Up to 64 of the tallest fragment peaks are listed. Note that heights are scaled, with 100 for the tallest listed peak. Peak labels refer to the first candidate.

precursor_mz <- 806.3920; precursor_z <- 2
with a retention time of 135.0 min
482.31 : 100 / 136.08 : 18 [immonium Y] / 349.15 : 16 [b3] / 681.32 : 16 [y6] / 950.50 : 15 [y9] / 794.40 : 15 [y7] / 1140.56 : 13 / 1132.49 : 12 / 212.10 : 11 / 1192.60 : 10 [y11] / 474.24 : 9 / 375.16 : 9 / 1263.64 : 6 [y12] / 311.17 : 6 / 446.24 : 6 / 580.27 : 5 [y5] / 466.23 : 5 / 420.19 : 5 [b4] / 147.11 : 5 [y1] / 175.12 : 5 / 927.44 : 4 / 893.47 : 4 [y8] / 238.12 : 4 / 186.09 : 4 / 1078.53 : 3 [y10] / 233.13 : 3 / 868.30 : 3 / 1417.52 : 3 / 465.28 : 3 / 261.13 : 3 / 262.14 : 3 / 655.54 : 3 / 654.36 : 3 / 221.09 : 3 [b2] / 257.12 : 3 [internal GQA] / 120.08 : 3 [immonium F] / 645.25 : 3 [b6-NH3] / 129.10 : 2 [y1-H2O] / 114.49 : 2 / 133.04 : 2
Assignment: YGQANQGVITDGFNK
P(correct): 0.99
Lower-ranked matches: none in contention
Modified residues: none
Calculated mass: 1610.7689 Da
Explained intensity: 38%
Bonds covered: 10 of 14
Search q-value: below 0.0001
Precursor neutral mass: 1610.769 Da
Order not shown by the fragments: Y1-G2, D11-N14

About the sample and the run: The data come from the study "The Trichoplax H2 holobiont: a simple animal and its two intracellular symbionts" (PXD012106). The biological material was derived from Trichoplax sp. H2. Conditions of this sample: material: whole animals. Proteins were subjected to digestion with trypsin. Mass spectrometer: Q Exactive. Fragmentation method: HCD.